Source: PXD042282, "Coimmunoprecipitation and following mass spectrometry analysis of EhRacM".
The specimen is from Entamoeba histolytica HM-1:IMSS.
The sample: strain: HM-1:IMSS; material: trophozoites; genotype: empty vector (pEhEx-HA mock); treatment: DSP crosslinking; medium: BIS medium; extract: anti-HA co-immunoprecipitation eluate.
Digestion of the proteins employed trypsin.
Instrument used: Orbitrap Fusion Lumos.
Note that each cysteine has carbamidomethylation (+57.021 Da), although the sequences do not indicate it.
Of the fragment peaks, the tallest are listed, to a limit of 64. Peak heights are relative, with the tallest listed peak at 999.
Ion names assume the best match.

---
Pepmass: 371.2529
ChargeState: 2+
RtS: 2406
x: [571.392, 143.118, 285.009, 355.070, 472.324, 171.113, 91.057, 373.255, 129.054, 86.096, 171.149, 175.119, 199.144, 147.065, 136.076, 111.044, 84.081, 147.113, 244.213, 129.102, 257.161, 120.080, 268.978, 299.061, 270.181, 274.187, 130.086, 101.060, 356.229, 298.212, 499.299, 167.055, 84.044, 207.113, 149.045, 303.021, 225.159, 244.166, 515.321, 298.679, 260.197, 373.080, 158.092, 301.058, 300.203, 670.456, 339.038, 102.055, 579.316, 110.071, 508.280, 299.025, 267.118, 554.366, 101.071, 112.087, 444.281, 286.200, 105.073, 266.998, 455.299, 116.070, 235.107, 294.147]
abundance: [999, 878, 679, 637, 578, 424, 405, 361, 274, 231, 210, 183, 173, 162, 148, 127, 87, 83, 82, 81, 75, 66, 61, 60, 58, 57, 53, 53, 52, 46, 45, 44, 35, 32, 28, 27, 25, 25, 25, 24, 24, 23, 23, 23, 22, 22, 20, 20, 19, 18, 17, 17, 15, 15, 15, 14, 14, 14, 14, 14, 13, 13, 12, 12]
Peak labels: 175.12 y1 +R, 274.19 y2 +V, 373.26 y3 +V, 472.32 y4 +V, 571.39 y5 +V, 286.20 y5++, 670.46 y6 +V, 171.11 b2 +AV, 270.18 b3 +V, 158.09 y1-NH3, 257.16 y2-NH3, 356.23 y3-NH3, 455.30 y4-NH3, 554.37 y5-NH3, 143.12 a2, 171.15 internal VV-CO, 199.14 internal VV, 298.21 internal VVV, 112.09 immonium R-NH3
Candidates:
  AVVVVVR | confident, 99%
PTMs: none | Calculated monoisotopic mass: 740.4909 Da | Precursor error: +0.5 ppm | Share of listed intensity explained: 52% | Backbone bonds with an ion: 6 of 6 | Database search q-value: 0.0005 | Measured neutral mass: 740.491 Da | Residues the ladder does not order: none